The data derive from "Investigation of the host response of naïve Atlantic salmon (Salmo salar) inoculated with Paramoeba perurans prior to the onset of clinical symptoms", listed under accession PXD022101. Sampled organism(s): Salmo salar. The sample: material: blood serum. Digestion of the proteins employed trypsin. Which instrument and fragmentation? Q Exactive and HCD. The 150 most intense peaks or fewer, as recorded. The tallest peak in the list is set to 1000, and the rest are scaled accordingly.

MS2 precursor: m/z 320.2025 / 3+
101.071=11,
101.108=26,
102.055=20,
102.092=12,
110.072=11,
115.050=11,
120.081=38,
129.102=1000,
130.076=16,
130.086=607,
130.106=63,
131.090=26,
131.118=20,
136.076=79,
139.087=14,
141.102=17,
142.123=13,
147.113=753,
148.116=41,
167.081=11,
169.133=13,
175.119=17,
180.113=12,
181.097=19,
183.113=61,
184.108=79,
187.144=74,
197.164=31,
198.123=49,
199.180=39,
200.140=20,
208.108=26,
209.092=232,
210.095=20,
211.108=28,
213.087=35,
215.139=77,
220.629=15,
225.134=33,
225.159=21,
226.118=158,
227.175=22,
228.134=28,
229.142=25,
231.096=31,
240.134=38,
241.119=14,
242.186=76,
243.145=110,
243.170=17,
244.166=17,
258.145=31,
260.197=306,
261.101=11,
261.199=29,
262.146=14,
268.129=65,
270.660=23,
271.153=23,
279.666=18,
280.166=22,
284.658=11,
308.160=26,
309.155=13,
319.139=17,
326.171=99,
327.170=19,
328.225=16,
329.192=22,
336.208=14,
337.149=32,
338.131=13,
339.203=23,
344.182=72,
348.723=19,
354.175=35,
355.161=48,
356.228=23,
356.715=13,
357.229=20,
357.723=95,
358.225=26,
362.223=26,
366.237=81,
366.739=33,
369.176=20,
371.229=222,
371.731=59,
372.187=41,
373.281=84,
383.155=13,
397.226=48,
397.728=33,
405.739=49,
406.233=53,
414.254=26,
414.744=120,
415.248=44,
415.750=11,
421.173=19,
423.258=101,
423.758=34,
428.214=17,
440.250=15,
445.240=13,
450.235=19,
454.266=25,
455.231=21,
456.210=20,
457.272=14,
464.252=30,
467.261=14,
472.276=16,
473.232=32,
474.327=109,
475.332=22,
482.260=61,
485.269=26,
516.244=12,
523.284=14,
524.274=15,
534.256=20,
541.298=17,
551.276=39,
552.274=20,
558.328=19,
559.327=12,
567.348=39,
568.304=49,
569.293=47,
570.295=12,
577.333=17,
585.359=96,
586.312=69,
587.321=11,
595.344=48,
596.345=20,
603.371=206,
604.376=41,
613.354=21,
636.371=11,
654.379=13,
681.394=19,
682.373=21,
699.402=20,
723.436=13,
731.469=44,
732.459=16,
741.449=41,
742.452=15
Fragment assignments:
- y_1, 147.11
- y_2, 260.20
- y_3, 373.28
- y_3++, 187.14
- y_4, 474.33
- y_5, 603.37
- y_6, 731.47
- y_6++, 366.24
- y_7++, 423.26
- b_2, 228.13
- b_3, 356.23
- b_4, 485.27
- b_6, 699.40
- y_1-H2O, 129.10
- y_1-NH3, 130.09
- y_2-H2O, 242.19
- y_2-NH3, 243.17
- y_5-H2O, 585.36
- y_6-NH3++, 357.72
- y_7-H2O++, 414.25
- y_7-NH3++, 414.74
- b_2-NH3, 211.11
- b_3-NH3, 339.20
- b_4-H2O, 467.26
- b_5-H2O, 568.30
- b_5-NH3, 569.29
- b_5-H2O++, 284.66
- b_6-H2O, 681.39
- b_6-NH3, 682.37
- a_2, 200.14
- internal LL-CO, 199.18
- internal ET-H2O, 213.09
- internal TL, 215.14
- internal LL, 227.18
- internal ET, 231.10
- internal KE-H2O, 240.13
- internal NK, 243.15
- internal KE, 258.15
- internal ETL-H2O, 326.17
- internal TLL, 328.23
- internal ETL, 344.18
- internal NKE-H2O, 354.18
- internal NKE, 372.19
- internal KETL, 472.28
- internal NKET, 473.23
- imm. K, 101.11
- imm. E, 102.06
- y_1-H2O isotope, 130.11
- y_1-NH3 isotope, 131.09
- y_1 isotope, 148.12
- y_2 isotope, 261.20
- y_6-NH3++ isotope, 358.23
- y_6++ isotope, 366.74
- y_7-NH3++ isotope, 415.25
- y_7-NH3++ 2nd isotope, 415.75
- y_7++ isotope, 423.76
- y_4 isotope, 475.33
- b_5-NH3 isotope, 570.30
- y_5 isotope, 604.38
Rank 1: LNKETLLK
ID confidence: 0.99
Modified residues: none
Molecular formula: C43H79N11O13
Precursor error: -0.2 ppm
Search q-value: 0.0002
Residues the ladder does not order: none